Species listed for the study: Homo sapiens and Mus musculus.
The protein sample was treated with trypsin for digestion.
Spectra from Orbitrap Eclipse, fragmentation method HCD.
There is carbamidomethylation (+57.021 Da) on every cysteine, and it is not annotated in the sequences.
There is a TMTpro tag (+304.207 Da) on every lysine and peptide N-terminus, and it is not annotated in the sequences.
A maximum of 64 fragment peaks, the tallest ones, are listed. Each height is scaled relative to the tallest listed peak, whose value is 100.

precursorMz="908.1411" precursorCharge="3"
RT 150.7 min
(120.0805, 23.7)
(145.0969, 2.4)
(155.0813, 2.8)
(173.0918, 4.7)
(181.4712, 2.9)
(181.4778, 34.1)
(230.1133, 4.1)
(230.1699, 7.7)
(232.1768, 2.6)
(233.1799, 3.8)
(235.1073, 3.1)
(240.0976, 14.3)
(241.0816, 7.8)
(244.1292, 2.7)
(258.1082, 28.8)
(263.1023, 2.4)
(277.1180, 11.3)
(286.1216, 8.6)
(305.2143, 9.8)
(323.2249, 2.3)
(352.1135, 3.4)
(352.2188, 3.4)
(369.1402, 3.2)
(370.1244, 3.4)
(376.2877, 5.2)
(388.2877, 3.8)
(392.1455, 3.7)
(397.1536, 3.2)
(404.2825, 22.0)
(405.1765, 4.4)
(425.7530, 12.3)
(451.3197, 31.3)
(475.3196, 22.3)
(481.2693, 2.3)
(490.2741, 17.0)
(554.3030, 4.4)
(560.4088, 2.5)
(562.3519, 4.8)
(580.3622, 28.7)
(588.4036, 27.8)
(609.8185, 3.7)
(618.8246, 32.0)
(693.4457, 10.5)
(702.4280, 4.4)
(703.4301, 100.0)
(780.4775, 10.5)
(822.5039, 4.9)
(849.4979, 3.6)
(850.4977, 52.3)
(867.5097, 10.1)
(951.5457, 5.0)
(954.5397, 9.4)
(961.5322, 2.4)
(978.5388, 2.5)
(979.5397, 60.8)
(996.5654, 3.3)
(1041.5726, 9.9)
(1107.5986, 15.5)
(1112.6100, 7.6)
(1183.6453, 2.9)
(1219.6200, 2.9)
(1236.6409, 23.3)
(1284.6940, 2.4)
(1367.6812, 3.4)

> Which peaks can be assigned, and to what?
120.08 (Imm-F), 145.10 (internal-AT-28), 155.08 (internal-AT-18), 173.09 (internal-AT), 230.11 (internal-AAS), 235.11 (internal-DF-28), 240.10 (internal-EQ-18), 244.13 (internal-ATA), 258.11 (internal-EQ), 263.10 (internal-DF), 277.12 (internal-FE), 305.21 (intact tag), 376.29 (a1), 392.15 (internal-DFE), 404.28 (b1), 405.18 (internal-FEQ), 451.32 (y1), 475.32 (b2), 560.41 (a3), 562.35 (y2-18), 580.36 (y2), 588.40 (b3), 693.45 (y3), 703.43 (b4), 780.48 (y4), 822.50 (a5), 849.50 (y5-18), 850.50 (b5), 867.51 (y5), 951.55 (a6), 954.54 (y6), 961.53 (b6-18), 979.54 (b6), 1041.57 (y7), 1107.60 (b7), 1112.61 (y8), 1183.65 (y9), 1219.62 (b8-17), 1236.64 (b8), 1284.69 (y10), 1367.68 (b9)

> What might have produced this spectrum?
VALDFEQEMATAASSSSLEK, probability 0.99

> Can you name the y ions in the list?
y1, y2, y3, y4, y5, y6, y7, y8, y9 and y10.

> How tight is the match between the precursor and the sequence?
Against the calculated m/z of 908.1415, the error is -0.5 ppm.

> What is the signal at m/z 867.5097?
That peak, m/z 867.5097, is y5: the last 5 residues (SSLEK), charge 1+.

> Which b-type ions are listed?
b1, b2, b3, b4, b5, b6, b7, b8 and b9.